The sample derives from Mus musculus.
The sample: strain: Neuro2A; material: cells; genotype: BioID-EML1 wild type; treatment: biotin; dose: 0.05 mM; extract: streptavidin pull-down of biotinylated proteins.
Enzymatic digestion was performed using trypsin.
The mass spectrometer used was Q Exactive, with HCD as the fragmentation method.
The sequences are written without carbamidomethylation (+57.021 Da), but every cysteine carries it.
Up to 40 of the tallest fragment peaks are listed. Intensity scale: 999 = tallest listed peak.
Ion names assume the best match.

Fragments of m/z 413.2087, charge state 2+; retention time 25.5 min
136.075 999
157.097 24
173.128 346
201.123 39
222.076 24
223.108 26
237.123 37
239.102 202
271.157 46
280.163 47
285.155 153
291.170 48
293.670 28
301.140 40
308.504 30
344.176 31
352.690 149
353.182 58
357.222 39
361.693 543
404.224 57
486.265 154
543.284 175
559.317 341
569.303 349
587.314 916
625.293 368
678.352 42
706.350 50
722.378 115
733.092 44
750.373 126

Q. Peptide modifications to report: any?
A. The answer is no.

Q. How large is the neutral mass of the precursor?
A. 824.403 Da, i.e. (m/z − 1.00728) × 2.

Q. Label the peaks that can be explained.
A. 136.075 [imm. Y], 173.128 [a2], 201.123 [b2], 239.102 [y2], 285.155 [b5-H2O++], 357.222 [b3], 559.317 [a5], 569.303 [b5-H2O], 587.314 [b5], 625.293 [y5], 722.378 [a6], 750.373 [b6]

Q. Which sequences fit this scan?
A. SLRTEYG (highly likely, 85%); else other (less likely, 15%)

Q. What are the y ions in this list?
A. y2 and y5.

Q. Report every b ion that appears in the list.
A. b2, b3, b5 and b6.

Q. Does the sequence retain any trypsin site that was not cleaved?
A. 1 found, after R3.